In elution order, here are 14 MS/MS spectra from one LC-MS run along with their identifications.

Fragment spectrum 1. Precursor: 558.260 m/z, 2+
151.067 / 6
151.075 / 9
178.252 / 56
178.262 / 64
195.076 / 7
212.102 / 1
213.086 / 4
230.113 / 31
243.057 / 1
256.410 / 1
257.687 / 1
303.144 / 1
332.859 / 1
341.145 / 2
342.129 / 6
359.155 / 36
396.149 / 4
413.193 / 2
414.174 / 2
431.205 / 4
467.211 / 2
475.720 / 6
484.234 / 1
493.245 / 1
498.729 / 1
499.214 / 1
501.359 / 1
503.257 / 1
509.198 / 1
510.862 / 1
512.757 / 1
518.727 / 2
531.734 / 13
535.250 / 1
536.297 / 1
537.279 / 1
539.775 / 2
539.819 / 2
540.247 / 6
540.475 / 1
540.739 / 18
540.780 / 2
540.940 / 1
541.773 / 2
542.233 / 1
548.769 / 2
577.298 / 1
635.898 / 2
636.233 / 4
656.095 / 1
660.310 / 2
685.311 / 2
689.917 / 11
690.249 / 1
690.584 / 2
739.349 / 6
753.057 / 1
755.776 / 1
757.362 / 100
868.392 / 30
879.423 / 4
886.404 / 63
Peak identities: 303.14 is y2 | 431.21 is y3 | 660.31 is y5 | 757.36 is y6 | 886.40 is y7 | 230.11 is b2 | 359.16 is b3 | 685.31 is b6 | 475.72 is b8^2 | 413.19 is y3-H2O | 414.17 is y3-NH3 | 542.23 is y4-NH3 | 739.35 is y6-H2O | 868.39 is y7-H2O | 498.73 is y8-H2O^2 | 212.10 is b2-H2O | 213.09 is b2-NH3 | 341.15 is b3-H2O | 342.13 is b3-NH3 | 467.21 is b8-NH3^2
Assignment: TQEPTQQHF
Probability correct: 0.99

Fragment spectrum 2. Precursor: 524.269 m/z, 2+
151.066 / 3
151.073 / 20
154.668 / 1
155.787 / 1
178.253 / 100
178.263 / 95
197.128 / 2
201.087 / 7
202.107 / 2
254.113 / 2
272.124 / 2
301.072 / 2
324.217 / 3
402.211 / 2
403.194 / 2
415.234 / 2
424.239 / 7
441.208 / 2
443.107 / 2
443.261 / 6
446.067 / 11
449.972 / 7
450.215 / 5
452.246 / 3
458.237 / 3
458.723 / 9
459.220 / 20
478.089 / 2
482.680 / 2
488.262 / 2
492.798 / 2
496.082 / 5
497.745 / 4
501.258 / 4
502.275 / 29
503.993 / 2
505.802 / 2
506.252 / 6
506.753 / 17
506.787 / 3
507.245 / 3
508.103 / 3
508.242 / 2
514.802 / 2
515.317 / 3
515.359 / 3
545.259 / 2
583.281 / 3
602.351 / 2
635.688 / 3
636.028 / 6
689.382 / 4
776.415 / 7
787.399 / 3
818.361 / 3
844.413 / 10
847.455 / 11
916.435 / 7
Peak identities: 602.35 is y5 | 689.38 is y6 | 776.42 is y7 | 847.46 is y8 | 201.09 is b2 | 272.12 is b3 | 545.26 is b6 | 787.40 is b8 | 916.44 is b9 | 458.72 is b9^2 | 254.11 is b3-H2O
Assignment: AEASSVKNEL
Probability correct: 0.90

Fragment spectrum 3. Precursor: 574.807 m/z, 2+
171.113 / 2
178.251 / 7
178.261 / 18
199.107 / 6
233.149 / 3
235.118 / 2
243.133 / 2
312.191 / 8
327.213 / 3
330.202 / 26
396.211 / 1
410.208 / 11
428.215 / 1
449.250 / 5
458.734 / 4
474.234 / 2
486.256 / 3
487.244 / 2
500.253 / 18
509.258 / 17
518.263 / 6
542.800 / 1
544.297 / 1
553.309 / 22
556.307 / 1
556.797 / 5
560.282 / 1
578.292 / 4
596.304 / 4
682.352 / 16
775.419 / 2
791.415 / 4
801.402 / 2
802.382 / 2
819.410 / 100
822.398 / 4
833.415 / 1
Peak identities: 233.15 is y2 | 330.20 is y3 | 596.30 is y5 | 822.40 is y7 | 327.21 is b3 | 553.31 is b5 | 682.35 is b6 | 819.41 is b7 | 410.21 is b7^2 | 458.73 is b8^2 | 509.26 is b9^2 | 312.19 is y3-H2O | 449.25 is y4-H2O | 578.29 is y5-H2O | 801.40 is b7-H2O | 802.38 is b7-NH3 | 500.25 is b9-H2O^2 | 791.42 is a7 | 171.11 is internal VA | 199.11 is internal PT | 235.12 is internal HP
Assignment: RVAPEEHPTL
Probability correct: 0.99

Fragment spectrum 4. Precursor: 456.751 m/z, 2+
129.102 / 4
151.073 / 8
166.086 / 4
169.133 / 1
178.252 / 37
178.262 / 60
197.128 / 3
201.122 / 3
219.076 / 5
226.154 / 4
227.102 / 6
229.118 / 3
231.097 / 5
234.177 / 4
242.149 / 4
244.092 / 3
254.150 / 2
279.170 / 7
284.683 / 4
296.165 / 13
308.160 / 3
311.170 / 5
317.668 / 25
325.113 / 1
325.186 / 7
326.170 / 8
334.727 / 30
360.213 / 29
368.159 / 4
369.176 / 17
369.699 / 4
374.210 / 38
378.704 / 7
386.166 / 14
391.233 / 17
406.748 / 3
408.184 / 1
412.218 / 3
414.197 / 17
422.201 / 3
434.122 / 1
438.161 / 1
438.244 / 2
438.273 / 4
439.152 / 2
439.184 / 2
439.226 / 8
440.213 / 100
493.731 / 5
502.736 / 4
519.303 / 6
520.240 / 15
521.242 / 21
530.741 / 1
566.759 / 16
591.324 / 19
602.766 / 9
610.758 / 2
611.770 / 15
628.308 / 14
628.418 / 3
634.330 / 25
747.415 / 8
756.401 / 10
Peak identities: 166.09 is y1 | 279.17 is y2 | 628.31 is y5 | 756.40 is y6 | 378.70 is y6^2 | 519.30 is b5 | 634.33 is b6 | 317.67 is b6^2 | 747.42 is b7 | 374.21 is b7^2 | 369.70 is y6-H2O^2 | 129.10 is a2
Assignment: GVKPHDIF
Probability correct: 0.98

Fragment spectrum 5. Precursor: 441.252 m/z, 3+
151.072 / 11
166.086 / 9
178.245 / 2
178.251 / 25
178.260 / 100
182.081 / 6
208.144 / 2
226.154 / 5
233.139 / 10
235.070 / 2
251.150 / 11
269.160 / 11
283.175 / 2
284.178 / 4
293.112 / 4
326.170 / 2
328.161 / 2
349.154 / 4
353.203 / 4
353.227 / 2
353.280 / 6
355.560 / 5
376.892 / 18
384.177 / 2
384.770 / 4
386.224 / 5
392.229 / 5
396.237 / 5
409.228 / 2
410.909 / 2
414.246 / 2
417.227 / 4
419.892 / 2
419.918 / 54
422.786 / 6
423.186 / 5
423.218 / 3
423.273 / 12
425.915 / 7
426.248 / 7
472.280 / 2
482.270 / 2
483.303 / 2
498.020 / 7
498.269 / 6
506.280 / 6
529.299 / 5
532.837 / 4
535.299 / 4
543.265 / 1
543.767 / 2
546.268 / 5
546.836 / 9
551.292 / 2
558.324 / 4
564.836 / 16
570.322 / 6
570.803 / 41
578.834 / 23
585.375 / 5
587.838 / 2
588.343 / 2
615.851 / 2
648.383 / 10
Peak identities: 166.09 is y1 | 535.30 is y4 | 648.38 is y5 | 417.23 is b3 | 546.27 is b4 | 472.28 is b7^2 | 529.30 is b8^2 | 578.83 is b9^2 | 353.23 is b3-CH4SO | 482.27 is b4-CH4SO | 570.32 is b9-NH3^2 | 419.92 is precursor-CH4SO^3
Assignment: RIM[+15.9949]EKIRNVF
Probability correct: 0.90

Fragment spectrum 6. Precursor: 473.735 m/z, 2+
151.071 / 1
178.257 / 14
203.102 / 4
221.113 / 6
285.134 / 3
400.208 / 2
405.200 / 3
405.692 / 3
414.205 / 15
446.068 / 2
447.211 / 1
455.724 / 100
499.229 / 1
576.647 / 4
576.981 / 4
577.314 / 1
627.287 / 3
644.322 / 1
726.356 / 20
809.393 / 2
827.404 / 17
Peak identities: 221.11 is y2 | 285.13 is b2 | 499.23 is b4 | 627.29 is b5 | 726.36 is b6 | 827.40 is b7 | 414.21 is b7^2 | 203.10 is y2-H2O | 644.32 is y6-H2O | 809.39 is b7-H2O | 405.20 is b7-H2O^2 | 405.69 is b7-NH3^2
Assignment: FHVDQVTT
Probability correct: 0.99

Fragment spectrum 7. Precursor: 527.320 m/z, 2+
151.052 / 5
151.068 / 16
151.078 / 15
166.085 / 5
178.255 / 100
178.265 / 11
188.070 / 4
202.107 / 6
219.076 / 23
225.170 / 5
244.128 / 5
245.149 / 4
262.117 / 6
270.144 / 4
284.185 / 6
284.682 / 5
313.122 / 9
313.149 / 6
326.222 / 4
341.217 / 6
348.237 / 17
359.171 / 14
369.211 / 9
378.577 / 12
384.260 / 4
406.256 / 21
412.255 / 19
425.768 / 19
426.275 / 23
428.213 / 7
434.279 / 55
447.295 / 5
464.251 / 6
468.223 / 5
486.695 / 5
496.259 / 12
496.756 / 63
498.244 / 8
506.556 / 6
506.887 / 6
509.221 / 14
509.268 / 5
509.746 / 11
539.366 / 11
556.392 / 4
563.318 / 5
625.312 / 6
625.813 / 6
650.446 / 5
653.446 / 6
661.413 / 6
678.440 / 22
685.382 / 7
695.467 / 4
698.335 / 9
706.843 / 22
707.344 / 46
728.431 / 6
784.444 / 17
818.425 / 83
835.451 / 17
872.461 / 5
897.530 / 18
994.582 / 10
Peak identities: 262.12 is y2 | 359.17 is y3 | 685.38 is y6 | 784.44 is y7 | 897.53 is y8 | 539.37 is b5 | 695.47 is b6 | 348.24 is b6^2 | 498.24 is y4-NH3 | 678.44 is b6-NH3
Assignment: RLVAVRPGW
Probability correct: 0.90

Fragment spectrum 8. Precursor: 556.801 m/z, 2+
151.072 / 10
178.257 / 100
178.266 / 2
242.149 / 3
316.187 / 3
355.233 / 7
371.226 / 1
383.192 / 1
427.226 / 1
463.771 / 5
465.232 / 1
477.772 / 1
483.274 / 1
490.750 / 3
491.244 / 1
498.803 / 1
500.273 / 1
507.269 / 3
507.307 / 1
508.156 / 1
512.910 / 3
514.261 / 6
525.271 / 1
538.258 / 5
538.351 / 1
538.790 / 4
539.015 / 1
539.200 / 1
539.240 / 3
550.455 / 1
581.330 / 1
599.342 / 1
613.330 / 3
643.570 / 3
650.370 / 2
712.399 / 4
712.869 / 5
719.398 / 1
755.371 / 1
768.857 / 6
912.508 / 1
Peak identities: 427.23 is y4 | 514.26 is y5 | 613.33 is y6 | 712.40 is y7 | 912.51 is y9 | 500.27 is b5 | 599.34 is b6 | 491.24 is b10^2 | 383.19 is b4-H2O | 581.33 is b6-H2O
Assignment: AETVVVSAHSL
Probability correct: 0.90

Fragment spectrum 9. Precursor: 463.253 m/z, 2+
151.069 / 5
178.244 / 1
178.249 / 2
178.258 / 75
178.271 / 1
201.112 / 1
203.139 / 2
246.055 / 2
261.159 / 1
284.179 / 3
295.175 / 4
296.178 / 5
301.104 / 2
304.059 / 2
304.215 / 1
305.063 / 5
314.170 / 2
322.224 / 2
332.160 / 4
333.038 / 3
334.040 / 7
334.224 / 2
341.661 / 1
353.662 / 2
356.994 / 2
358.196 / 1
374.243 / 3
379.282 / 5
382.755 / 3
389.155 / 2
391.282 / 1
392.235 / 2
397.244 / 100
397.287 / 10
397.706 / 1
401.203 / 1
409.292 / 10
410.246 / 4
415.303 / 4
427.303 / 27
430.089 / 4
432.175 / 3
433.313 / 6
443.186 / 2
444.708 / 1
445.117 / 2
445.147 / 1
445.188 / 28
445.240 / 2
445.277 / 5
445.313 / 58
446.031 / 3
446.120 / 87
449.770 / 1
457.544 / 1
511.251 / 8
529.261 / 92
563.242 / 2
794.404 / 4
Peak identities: 203.14 is y2 | 397.24 is y4 | 314.17 is b3 | 401.20 is b4 | 529.26 is b5 | 794.40 is b8 | 511.25 is b5-H2O
Assignment: AEISQPPAL
Probability correct: 0.99

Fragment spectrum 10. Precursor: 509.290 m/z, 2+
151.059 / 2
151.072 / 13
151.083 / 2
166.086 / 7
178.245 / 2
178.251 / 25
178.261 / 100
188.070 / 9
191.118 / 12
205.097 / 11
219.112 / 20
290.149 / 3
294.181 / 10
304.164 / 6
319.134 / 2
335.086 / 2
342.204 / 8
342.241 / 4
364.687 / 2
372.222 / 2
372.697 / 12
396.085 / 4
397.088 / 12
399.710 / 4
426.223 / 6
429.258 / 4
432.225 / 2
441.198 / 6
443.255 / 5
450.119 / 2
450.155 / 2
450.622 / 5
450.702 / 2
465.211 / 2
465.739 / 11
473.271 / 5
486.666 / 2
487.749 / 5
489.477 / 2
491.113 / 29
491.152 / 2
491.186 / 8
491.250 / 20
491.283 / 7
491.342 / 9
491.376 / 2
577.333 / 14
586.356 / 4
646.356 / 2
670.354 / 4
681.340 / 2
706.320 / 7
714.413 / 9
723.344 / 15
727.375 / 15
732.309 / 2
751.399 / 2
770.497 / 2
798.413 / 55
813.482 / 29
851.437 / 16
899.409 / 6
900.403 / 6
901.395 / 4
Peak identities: 205.10 is y1 | 304.16 is y2 | 432.23 is y3 | 646.36 is y5 | 372.22 is b4 | 473.27 is b5 | 586.36 is b6 | 714.41 is b7 | 813.48 is b8
Assignment: KSGVTIQVW
Probability correct: 0.90
Probable co-eluting peptide: FAAGYNVKF (2+), giving 166.09 is y1 | 219.11 is b2 | 290.15 is b3 | 294.18 is y2 | 670.35 is y5 | 723.34 is b7 | 727.38 is y6 | 798.41 is y7 | 851.44 is b8

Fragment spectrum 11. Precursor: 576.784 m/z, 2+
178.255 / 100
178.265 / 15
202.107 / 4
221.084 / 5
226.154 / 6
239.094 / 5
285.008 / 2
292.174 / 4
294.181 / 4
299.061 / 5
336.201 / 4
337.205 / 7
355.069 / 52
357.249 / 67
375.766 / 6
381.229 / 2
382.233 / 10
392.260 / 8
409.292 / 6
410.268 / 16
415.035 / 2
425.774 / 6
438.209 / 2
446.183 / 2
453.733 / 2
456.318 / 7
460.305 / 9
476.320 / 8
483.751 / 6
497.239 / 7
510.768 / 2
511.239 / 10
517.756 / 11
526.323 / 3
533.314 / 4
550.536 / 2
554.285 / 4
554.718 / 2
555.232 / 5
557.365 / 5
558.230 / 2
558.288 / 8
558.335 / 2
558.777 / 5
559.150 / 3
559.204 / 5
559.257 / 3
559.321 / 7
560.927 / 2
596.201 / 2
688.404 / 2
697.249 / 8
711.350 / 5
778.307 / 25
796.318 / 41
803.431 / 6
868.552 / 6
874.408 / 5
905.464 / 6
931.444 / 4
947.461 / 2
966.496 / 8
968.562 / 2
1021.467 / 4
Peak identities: 357.25 is y3 | 456.32 is y4 | 557.37 is y5 | 688.40 is y6 | 803.43 is y7 | 966.50 is y8 | 483.75 is y8^2 | 596.20 is b5 | 697.25 is b6 | 796.32 is b7 | 1021.47 is b9 | 511.24 is b9^2 | 778.31 is b7-H2O
Assignment: GEYDMTVPKL
Probability correct: 0.99

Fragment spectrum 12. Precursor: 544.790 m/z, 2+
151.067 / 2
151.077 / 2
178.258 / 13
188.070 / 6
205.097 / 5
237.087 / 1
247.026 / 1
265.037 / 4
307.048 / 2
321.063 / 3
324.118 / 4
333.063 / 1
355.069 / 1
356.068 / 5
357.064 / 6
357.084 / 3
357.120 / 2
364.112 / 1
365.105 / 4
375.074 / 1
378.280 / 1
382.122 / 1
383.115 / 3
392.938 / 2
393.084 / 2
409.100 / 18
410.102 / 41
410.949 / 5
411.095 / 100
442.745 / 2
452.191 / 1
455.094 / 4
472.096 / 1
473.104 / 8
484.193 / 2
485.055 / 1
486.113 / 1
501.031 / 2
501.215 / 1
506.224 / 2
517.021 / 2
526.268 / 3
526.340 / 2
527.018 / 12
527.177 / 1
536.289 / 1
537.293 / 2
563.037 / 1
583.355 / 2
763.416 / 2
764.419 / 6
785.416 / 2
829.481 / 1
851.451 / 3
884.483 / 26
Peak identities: 205.10 is y1 | 506.22 is y4 | 583.36 is b5 | 785.42 is b7 | 884.48 is b8 | 442.75 is b8^2
Assignment: RLAEISDVW
Probability correct: 0.90

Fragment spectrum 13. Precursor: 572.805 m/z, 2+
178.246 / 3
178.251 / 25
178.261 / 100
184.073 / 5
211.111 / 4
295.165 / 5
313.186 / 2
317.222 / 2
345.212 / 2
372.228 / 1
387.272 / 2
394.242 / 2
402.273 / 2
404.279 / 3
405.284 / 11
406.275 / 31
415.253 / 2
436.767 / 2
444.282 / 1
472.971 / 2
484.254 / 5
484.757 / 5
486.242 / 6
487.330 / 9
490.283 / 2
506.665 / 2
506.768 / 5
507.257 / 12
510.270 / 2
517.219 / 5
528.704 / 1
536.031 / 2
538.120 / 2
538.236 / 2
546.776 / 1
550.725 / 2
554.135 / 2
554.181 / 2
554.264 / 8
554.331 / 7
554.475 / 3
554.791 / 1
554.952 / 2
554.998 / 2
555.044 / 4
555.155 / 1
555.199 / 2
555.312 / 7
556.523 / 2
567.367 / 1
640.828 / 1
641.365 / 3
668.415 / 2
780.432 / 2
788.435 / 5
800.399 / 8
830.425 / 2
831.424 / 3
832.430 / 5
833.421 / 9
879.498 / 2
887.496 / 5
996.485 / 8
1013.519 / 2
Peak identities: 345.21 is y3 | 444.28 is y4 | 831.42 is y7 | 800.40 is b7 | 1013.52 is b9 | 555.31 is y5-NH3 | 996.49 is b9-NH3
Assignment: AELMQQVNVL
Probability correct: 0.90
Other contenders: QEVFKAFYL [0.05]
More than one peptide fits the precursor and some of the fragments.

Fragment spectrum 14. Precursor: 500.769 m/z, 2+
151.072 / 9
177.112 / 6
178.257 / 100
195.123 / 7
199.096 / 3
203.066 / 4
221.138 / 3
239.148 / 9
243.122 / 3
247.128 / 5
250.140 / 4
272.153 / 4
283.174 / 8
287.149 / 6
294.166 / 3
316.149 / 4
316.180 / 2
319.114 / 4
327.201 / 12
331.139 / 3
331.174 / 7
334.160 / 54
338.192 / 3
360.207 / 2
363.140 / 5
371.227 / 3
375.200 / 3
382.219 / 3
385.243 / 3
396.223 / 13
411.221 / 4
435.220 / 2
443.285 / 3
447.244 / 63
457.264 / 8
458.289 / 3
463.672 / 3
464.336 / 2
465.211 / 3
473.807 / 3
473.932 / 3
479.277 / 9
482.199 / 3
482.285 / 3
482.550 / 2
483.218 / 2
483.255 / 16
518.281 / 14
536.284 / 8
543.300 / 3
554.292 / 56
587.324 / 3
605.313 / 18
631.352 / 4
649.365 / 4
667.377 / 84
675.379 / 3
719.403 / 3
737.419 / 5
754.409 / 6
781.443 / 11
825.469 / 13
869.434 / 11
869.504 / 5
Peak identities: 247.13 is y2 | 334.16 is y3 | 447.24 is y4 | 518.28 is y5 | 605.31 is y6 | 396.22 is b4 | 483.26 is b5 | 554.29 is b6 | 667.38 is b7 | 754.41 is b8 | 869.43 is b9 | 316.15 is y3-H2O | 536.28 is b6-H2O | 649.37 is b7-H2O | 203.07 is internal SD | 385.24 is internal LSAL
Assignment: PNALSALSDL
Probability correct: 0.99

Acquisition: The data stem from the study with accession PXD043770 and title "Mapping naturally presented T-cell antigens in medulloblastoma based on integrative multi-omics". Sample organism: Homo sapiens. Experimental condition: material: brain tumor tissue; clinical group: medulloblastoma; extract: HLA class I immunoprecipitation (W6/32). Proteolytic digestion was not part of the sample preparation. Fragmentation was carried out by CID, with Orbitrap Fusion Lumos as the instrument.